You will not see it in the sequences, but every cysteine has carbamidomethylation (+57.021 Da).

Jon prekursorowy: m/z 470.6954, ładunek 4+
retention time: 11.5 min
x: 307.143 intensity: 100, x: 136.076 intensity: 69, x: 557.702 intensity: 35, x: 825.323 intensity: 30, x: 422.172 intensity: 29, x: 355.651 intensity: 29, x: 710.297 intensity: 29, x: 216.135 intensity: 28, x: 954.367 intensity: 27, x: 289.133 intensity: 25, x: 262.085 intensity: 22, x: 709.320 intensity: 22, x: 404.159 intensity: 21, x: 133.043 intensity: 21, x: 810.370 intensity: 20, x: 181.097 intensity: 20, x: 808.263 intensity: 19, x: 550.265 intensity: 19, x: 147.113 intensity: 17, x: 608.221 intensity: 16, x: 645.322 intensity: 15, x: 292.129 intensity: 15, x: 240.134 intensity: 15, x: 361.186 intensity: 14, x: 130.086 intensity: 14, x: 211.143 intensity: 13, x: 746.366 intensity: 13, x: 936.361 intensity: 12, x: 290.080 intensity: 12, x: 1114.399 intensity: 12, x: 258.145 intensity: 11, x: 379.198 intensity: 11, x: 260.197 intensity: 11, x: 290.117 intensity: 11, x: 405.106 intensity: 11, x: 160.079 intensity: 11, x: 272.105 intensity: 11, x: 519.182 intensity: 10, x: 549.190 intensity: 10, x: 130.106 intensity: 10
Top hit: SKYQGTTCEDCKDCK
Reliability: 0.99
Also possible: n/a
Intensity explained: 78%; Bonds covered: 11 of 14; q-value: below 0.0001; Taxon: Mytilus edulis; Neutral mass: 1878.752 Da; Order taken from the database: S1-K2, Q4-T6
Marked peaks: y1 = 147.11 | y2 = 307.14 | y3 = 422.17 | y4 = 550.27 | y5 = 710.30 | y5^2+ = 355.65 | y6 = 825.32 | y7 = 954.37 | y8 = 1114.40 | y8^2+ = 557.70 | y9^2+ = 608.22 | b2 = 216.14 | b3 = 379.20 | y1-NH3 = 130.09 | y2-H2O = 289.13 | y2-NH3 = 290.12 | y3-H2O = 404.16 | y7-H2O = 936.36 | y8-NH3^2+ = 549.19 | b3-H2O = 361.19 | b3-H2O^2+ = 181.10 | TC internal = 262.09 | CE internal = 290.08 | YQ internal = 292.13 | CED internal = 405.11 | imm. C(cam) = 133.04 | imm. Y = 136.08

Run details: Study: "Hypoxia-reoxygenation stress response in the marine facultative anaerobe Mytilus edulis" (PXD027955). This one is from Mytilus edulis. The proteins were cleaved with trypsin. The instrument in this experiment was Q Exactive.